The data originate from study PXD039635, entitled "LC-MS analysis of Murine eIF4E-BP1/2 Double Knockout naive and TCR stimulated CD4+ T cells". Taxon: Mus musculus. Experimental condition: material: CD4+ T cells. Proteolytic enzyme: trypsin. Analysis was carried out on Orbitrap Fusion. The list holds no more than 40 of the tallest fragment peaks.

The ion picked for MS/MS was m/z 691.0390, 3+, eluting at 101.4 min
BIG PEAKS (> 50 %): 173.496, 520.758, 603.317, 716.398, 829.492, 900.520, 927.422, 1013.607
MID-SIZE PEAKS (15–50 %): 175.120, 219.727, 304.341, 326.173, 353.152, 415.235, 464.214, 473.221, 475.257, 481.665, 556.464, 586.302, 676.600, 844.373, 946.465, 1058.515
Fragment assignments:
y8(2+): 415.235
y5: 475.257
y6: 603.317
y7: 716.398
y8: 829.492
b8: 844.373
y9: 900.520
b9-H2O: 927.422
y10: 1013.607
b10: 1058.515
Sequences that fit:
* QSNNASLETLLALLQAEGAK (0.90)
Modified residues: none
Formula: C88H151N25O32
Calculated mass: 2070.0957 Da
Precursor error: -0.3 ppm
Share of listed intensity explained: 51%
Backbone bonds with an ion: 7 of 19
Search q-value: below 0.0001
Organism: Mus musculus
Precursor neutral mass: 2070.095 Da
Residues the ladder does not order: Q1-E8, T9-L10, A16-K20